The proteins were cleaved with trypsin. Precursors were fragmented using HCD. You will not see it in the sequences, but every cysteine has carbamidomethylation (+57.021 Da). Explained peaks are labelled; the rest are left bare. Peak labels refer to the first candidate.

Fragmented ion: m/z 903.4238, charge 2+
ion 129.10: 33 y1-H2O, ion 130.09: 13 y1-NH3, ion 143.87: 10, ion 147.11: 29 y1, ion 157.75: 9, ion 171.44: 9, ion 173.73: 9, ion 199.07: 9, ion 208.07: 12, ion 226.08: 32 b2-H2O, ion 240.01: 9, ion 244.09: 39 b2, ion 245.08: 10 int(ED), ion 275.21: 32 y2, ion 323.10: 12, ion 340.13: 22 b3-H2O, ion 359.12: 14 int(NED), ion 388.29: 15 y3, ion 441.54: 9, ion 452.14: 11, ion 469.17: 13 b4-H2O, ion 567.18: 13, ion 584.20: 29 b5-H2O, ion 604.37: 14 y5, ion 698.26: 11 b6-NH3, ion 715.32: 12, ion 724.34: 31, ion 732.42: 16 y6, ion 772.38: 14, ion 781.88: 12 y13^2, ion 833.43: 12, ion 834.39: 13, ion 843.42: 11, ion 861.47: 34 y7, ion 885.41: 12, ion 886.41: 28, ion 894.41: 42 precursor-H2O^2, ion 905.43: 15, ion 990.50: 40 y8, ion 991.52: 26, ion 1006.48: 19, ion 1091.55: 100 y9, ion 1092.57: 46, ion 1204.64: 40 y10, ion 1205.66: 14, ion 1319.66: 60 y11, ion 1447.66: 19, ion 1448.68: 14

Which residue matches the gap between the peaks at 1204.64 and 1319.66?
Subtraction gives 115.02, which matches the residue mass of aspartate (D) (115.03).

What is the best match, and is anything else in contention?
ENNEDLTEEQSEIKK
Posterior probability: 0.99

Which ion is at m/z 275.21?
The signal at m/z 275.21 corresponds to y2, namely the last 2 residues (KK), charge 1+.

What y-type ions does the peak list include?
y1, y2, y3, y5, y6, y7, y8, y9, y10, y11 and y13.

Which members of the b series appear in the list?
b2.